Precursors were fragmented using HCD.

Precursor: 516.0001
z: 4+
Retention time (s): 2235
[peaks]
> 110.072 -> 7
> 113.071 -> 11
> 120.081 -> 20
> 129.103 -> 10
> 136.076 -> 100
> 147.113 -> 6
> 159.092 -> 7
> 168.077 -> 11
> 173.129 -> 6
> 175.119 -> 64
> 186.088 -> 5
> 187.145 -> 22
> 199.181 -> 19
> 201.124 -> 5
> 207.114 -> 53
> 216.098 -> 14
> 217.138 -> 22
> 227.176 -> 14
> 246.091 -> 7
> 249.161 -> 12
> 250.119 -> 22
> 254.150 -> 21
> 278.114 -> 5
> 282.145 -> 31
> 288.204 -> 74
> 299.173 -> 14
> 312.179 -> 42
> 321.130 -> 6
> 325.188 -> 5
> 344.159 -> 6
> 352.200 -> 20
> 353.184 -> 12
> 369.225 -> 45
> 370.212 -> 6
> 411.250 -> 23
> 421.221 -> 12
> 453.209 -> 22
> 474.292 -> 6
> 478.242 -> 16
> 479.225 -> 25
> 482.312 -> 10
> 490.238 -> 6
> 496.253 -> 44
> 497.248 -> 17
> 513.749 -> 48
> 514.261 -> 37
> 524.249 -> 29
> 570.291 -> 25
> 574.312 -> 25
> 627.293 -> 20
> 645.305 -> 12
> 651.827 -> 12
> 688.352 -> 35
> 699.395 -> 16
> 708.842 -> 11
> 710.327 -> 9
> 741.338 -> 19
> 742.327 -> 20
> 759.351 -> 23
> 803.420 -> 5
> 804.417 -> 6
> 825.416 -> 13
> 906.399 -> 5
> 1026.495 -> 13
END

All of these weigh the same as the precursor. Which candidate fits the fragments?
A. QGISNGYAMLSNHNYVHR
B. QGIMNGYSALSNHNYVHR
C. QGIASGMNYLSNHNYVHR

C; QGIASGMNYLSNHNYVHR.

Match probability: 99%
Annotation: 136.076 = Imm-Y, 175.119 = y1, 513.749 = y8++, 496.253 = b6-H2O, 312.179 = y2, 514.261 = b6, 688.352 = y5, 282.145 = b3-NH3, 574.312 = y4, 570.291 = y9++, 411.250 = y3, 759.351 = b8, 250.119 = int(NY-CO), 742.327 = b8-NH3, 352.200 = b4-H2O, 627.293 = b7-H2O, 741.338 = b8-H2O, 299.173 = b3, 216.098 = int(ASG), 825.416 = y6, 1026.495 = y8, 353.184 = b4-NH3, 645.305 = b7, 651.827 = y10++, 168.077 = b2-H2O, 708.842 = y11++, 246.091 = int(MN), 110.072 = Imm-H, 370.212 = b4, 173.129 = int(LS-CO), 201.124 = int(LS), 186.088 = b2, 278.114 = int(NY)